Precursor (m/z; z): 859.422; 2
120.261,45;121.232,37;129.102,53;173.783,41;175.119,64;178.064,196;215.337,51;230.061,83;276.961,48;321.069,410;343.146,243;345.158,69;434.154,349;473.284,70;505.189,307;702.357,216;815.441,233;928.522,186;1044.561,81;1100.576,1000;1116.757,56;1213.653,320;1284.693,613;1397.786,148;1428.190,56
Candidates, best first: {"C[+57.0215]C[+57.0215]IAIGDLLGGDQAVR": "near certain, 99%"}
Modified residues: carbamidomethylation on C1 and carbamidomethylation on C2; Calculated mass: 1716.8287 Da; Share of listed intensity explained: 80%; Bond coverage: 9 of 15; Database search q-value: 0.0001; Organism: Trichoplusia ni
Annotation:
y1: 175.119
b2: 321.069
internal-C[+57.0215]IA: 345.158
b3: 434.154
y4: 473.284
b4: 505.189
y7: 702.357
y8: 815.441
y9: 928.522
y11: 1100.576
y12: 1213.653
y13: 1284.693
y14: 1397.786

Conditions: Organisms in this study: Spodoptera frugiperda and Trichoplusia ni. Recorded for this sample: strain: High Five; material: cells; extract: tryptic peptides, high pH reversed-phase prefractionated; method: MaxQuant Andromeda peak list, HCD FTMS. Protein digestion was performed with trypsin. Fragment m/z values are singly charged equivalents where a charge could be assigned, and as recorded otherwise.